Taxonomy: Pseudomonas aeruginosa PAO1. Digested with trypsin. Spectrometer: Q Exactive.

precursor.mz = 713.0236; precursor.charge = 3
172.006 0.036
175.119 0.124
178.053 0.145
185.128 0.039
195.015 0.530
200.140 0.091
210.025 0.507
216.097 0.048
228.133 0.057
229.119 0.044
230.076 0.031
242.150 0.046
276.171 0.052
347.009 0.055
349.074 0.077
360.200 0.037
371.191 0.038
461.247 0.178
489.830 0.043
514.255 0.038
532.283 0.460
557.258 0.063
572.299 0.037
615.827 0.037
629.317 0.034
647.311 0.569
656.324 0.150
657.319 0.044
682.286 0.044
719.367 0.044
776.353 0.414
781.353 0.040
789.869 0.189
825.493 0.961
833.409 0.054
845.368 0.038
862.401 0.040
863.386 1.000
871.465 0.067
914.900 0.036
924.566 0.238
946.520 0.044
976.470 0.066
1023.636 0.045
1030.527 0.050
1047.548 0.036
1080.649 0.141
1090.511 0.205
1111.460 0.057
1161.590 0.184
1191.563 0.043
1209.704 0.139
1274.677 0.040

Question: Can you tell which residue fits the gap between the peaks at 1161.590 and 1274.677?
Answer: Gap of 113.087 observed, consistent with residue mass 113.084 for leucine or isoleucine (L/I).

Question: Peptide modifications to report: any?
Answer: Yes, this peptide carries deamidation on N14.

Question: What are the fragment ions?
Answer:
m/z 863.386: y8
m/z 647.311: y6
m/z 532.283: y5
m/z 776.353: y7
m/z 1090.511: y10
m/z 1161.590: b10
m/z 461.247: y4
m/z 175.119: y1
m/z 200.140: internal NL-CO
m/z 976.470: y9
m/z 228.133: internal NL
m/z 833.409: b7
m/z 276.171: b2
m/z 1030.527: b9-NH3
m/z 216.097: internal NT
m/z 719.367: b6
m/z 229.119: internal ID
m/z 1191.563: y11
m/z 1274.677: b11
m/z 845.368: y8-H2O
m/z 360.200: y3
m/z 572.299: b10-H2O++
m/z 1047.548: b9
m/z 230.076: internal DN

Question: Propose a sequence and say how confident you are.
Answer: FKNTIDNLTNISEN[Deamidated]ATNAR (confidence 0.99)

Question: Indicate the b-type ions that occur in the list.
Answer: b2, b6, b7, b9, b10 and b11.

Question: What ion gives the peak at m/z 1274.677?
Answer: That's b11 at m/z 1274.677, in other words the first 11 residues (FKNTIDNLTNI), charge 1+.

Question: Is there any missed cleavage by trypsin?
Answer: 1 found, after K2.